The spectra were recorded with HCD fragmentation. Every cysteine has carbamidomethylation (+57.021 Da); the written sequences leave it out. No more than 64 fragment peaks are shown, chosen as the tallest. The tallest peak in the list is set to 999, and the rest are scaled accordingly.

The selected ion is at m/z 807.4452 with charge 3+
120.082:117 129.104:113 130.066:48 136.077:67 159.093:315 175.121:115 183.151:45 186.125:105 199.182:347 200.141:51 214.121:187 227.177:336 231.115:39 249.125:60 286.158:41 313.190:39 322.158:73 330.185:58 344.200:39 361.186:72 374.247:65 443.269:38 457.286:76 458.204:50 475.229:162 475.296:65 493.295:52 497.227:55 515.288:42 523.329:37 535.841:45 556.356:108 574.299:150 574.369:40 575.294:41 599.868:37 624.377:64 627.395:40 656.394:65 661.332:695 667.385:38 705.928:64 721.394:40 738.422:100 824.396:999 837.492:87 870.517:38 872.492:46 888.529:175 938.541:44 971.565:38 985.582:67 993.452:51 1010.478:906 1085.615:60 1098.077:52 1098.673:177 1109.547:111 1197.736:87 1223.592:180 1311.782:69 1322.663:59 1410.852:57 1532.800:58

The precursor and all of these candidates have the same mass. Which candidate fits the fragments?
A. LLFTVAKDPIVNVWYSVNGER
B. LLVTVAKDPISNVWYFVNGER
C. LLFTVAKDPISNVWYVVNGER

Choice A (LLFTVAKDPIVNVWYSVNGER). How many b and y ions does each candidate match? 24 for A, 5 for B and 15 for C.

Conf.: confident
Fragment ions: 120.082 = imm. F, 136.077 = imm. Y, 159.093 = imm. W, 175.121 = y1, 186.125 = internal-VN-CO, 199.182 = a2, 200.141 = internal-AK, 214.121 = internal-VN, 227.177 = b2, 231.115 = internal-FT-H2O, 249.125 = internal-FT, 286.158 = internal-VW, 313.190 = internal-VNV, 361.186 = y3, 374.247 = b3, 457.286 = b4-H2O, 458.204 = y4-NH3, 475.229 = y4, 475.296 = b4, 493.295 = b9 2+, 497.227 = y8-NH3 2+, 523.329 = internal-PIVNV, 556.356 = b5-H2O, 574.299 = y5, 574.369 = b5, 627.395 = b6-H2O, 656.394 = b12 2+, 661.332 = y6, 705.928 = b13 2+, 824.396 = y7, 870.517 = b8-H2O, 888.529 = b8, 985.582 = b9, 993.452 = y8-NH3, 1010.478 = y8, 1098.673 = b10, 1109.547 = y9, 1197.736 = b11, 1223.592 = y10, 1311.782 = b12, 1322.663 = y11, 1410.852 = b13, 1532.800 = y13